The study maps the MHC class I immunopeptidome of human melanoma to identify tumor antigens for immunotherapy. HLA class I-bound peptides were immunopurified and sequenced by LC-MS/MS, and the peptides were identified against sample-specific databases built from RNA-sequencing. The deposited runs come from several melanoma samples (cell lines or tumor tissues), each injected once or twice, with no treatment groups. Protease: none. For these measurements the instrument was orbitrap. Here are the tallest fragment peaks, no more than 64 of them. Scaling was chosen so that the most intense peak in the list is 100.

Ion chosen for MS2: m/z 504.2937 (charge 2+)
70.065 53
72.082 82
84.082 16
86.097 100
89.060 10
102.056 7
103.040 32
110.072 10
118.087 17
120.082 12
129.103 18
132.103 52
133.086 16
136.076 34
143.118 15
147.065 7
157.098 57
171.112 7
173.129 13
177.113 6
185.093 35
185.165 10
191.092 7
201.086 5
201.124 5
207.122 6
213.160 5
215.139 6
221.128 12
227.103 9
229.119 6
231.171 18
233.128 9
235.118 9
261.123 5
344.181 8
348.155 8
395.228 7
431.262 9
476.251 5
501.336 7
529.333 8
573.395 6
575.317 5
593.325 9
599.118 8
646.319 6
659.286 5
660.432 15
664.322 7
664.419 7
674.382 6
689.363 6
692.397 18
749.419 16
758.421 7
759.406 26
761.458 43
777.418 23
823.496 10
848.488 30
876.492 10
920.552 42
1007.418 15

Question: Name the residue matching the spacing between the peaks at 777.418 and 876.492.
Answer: A difference of 99.074 is observed; it matches valine (V), residue mass 99.068.

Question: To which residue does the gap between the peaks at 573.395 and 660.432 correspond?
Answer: With a residue mass of 87.032, serine (S) matches the gap of 87.037.

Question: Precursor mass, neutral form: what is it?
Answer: (m/z − 1.00728) × 2 = 1006.573 Da.

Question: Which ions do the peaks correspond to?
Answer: 86.097 is immonium L/I | 72.082 is immonium V | 157.098 is a(2) | 70.065 is immonium P | 132.103 is y(1) | 920.552 is y(8) | 185.093 is b(2) | 136.076 is immonium Y | 848.488 is a(8) | 759.406 is b(7)-H2O | 777.418 is b(7) | 231.171 is y(2) | 749.419 is a(7) | 84.082 is immonium K-NH3 | 660.432 is y(6) | 876.492 is b(8) | 823.496 is y(7) | 233.128 is int. PY-CO | 348.155 is b(3) | 573.395 is y(5) | 646.319 is b(6)-H2O | 215.139 is int. TL | 476.251 is int. PYSK | 261.123 is int. PY | 213.160 is y(2)-H2O

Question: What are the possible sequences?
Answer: SPYSKTLVL
Probability: 0.99
Close rivals: none

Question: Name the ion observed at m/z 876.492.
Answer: For m/z 876.492, the assignment is b(8): the first 8 residues (SPYSKTLV), charge 1+.

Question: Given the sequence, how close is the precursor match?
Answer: The computed m/z is 504.2922; the error is therefore +2.9 ppm.

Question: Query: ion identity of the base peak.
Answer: m/z 86.097 is identified as immonium L/I, representing the immonium ion of leucine or isoleucine.